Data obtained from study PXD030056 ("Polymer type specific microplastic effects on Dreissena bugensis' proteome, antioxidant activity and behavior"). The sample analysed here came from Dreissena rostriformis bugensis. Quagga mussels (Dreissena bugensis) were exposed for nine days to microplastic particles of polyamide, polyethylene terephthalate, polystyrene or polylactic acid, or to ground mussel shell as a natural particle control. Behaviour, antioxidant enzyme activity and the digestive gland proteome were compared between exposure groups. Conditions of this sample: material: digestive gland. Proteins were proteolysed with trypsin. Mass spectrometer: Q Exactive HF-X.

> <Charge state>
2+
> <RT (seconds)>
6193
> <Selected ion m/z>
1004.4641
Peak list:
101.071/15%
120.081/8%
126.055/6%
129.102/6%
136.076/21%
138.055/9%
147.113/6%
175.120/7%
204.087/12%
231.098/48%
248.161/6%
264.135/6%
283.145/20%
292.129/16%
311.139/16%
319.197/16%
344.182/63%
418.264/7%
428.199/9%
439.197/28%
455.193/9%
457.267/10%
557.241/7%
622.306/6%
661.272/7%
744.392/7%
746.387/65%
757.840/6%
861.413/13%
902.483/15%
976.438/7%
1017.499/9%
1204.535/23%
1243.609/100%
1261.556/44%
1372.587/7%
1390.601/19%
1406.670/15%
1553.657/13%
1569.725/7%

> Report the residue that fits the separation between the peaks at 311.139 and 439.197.
It works out to 128.058, which fits glutamine (Q) (residue mass 128.059).

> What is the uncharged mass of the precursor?
2006.914 Da, found by subtracting 1.00728 from the m/z and multiplying the difference by 2.

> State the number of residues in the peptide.
15 residues.

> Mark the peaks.
175.120: y1 | 902.483: y7 | 1017.499: y8 | 1243.609: y10 | 622.306: y10²⁺ | 1406.670: y11 | 1569.725: y12 | 311.139: b2 | 439.197: b3 | 283.145: a2 | 455.193: internal-YQY | 101.071: imm Q | 120.081: imm F | 136.076: imm Y

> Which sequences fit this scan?
FYQYYPEDMQQQIVR
Est. probability: 99%

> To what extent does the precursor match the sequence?
The calculated value is m/z 1004.4671, and the resulting error is -3.0 ppm.

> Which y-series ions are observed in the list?
y1, y7, y8, y10, y11 and y12.

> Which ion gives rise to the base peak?
The signal at m/z 1243.609 is annotated y10: the last 10 residues (PEDMQQQIVR), charge 1+.

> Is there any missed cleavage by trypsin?
The peptide contains none.